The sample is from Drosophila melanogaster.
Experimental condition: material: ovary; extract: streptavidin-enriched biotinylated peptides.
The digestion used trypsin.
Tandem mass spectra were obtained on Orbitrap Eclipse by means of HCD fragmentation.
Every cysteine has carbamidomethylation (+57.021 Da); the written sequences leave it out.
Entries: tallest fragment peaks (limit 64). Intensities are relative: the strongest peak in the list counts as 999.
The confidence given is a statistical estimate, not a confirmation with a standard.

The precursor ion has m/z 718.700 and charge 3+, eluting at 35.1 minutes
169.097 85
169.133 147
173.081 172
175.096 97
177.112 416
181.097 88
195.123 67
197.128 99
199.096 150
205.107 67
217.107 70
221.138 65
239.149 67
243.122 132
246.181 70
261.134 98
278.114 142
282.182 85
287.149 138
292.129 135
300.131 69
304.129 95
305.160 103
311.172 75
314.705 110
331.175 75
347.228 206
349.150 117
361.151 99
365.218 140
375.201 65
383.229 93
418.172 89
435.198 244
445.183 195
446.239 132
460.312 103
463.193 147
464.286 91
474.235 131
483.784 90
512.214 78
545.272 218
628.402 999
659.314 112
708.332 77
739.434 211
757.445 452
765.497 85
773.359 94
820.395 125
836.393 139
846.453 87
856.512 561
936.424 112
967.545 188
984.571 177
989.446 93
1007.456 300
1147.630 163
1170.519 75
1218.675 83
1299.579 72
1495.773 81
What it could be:
#1 GGYGGAPVGGYAYQVQ(deam)PALTVK (very strong, 99%)
Molecular formula: C99H148N24O30; Monoisotopic mass: 2153.0793 Da; Share of listed intensity explained: 67%; Backbone bonds with an ion: 13 of 21; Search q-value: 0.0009; Residues the ladder does not order: G1-Y3, G4-A6, P7-V8, P17-A18, V21-K22
Fragment ions:
int AP	169.10
int PV-CO	169.13
int PV	197.13
y2+	246.18
b3+	278.11
int PAL	282.18
int YQ	292.13
int PVGG	311.17
y6++	314.71
y3+	347.23
int YGGA	349.15
int PALT	383.23
a6+	435.20
b6-H2O+	445.18
y4+	460.31
b6+	463.19
int PVGGY	474.24
y9-H2O++	483.78
int PVGGYA	545.27
y6+	628.40
b8+	659.31
y7-H2O+	739.43
y7+	757.45
b10+	773.36
y16++	846.45
y8+	856.51
b11+	936.42
y9-NH3+	967.55
y9+	984.57
b12-H2O+	989.45
b12+	1007.46
y10+	1147.63
b13+	1170.52
y11+	1218.68
y14+	1495.77